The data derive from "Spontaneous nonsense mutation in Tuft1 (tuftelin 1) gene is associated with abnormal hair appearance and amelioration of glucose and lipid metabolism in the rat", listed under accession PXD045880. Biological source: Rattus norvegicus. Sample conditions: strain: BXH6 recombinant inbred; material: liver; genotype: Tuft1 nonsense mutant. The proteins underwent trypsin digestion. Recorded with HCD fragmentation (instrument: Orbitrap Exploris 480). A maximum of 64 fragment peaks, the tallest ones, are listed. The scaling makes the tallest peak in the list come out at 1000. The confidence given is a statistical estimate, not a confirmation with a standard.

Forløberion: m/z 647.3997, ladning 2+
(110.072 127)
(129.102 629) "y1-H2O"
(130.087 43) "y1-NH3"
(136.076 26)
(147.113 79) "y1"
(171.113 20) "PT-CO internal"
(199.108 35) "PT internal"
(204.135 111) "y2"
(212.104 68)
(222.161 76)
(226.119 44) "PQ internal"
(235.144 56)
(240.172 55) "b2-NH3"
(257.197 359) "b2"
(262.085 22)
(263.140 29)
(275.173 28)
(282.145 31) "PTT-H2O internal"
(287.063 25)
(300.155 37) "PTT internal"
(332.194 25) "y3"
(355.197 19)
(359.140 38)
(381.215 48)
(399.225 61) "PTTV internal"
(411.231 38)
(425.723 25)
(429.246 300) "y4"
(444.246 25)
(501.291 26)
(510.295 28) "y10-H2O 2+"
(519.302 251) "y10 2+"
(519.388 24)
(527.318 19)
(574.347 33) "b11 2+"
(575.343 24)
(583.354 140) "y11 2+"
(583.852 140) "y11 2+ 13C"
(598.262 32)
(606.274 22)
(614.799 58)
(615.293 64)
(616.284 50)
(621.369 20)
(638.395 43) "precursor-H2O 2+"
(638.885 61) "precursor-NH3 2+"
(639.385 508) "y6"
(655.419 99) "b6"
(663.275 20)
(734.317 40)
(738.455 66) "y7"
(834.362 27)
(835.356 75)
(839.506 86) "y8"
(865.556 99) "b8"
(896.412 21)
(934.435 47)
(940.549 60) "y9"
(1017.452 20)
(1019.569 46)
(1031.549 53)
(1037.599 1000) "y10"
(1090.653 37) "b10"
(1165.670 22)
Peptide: KKPTTVPLPQGK (0.99)
Mods: none
Elemental formula: C59H104N16O16
Bond coverage: 10 of 11
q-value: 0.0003
Protein match: SEC63 homolog, protein translocation regulator (Sec63, A0A8I5ZYJ9)
Location: 534-545
Taxon: Rattus norvegicus
Measured neutral mass: 1292.785 Da